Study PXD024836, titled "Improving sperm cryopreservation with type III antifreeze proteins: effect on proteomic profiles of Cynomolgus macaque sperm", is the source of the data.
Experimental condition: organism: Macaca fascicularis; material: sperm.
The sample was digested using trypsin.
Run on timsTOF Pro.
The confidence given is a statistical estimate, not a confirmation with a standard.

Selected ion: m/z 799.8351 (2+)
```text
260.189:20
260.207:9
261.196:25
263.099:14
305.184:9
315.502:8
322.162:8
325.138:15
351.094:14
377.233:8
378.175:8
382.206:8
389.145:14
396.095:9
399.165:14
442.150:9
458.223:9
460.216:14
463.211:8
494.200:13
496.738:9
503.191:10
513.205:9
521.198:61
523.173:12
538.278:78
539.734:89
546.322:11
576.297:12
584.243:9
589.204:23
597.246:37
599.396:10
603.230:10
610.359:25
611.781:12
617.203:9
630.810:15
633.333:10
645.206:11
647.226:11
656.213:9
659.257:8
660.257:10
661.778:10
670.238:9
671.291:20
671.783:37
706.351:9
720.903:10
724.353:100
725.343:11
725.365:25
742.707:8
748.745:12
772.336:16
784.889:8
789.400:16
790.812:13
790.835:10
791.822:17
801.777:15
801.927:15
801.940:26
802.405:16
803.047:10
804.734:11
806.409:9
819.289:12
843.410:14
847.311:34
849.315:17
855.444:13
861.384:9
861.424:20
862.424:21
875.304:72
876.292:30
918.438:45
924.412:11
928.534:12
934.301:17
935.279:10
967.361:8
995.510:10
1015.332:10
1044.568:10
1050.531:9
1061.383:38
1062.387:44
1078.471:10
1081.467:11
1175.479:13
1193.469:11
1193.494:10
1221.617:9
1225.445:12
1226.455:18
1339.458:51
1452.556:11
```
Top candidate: [Gln->pyro-Glu]-QFFDC[Carbamidomethyl]GHWYDLK, probability 99%
Molecular formula: C76H95N17O20S
Calculated monoisotopic mass: 1597.6660 Da
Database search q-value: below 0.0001
Stretches of unproven order: Q1-F3, Y9-D10
Fragment matches: [(260.189, "y2"), (538.278, "y4"), (724.353, "y5"), (861.424, "y6"), (918.438, "y7"), (1078.471, "y8"), (539.734, "y8(2+)"), (1193.494, "y9"), (597.246, "y9(2+)"), (521.198, "b4"), (875.304, "b7"), (1061.383, "b8"), (1339.458, "b10"), (670.238, "b10(2+)"), (1452.556, "b11"), (706.351, "y5-H2O"), (843.410, "y6-H2O"), (1175.479, "y9-H2O"), (661.778, "y10-H2O(2+)"), (389.145, "b3-NH3"), (503.191, "b4-H2O"), (378.175, "a3"), (847.311, "a7"), (790.835, "precursor-H2O(2+)"), (263.099, "internal FD"), (862.424, "y6+i"), (1062.387, "b8+i")]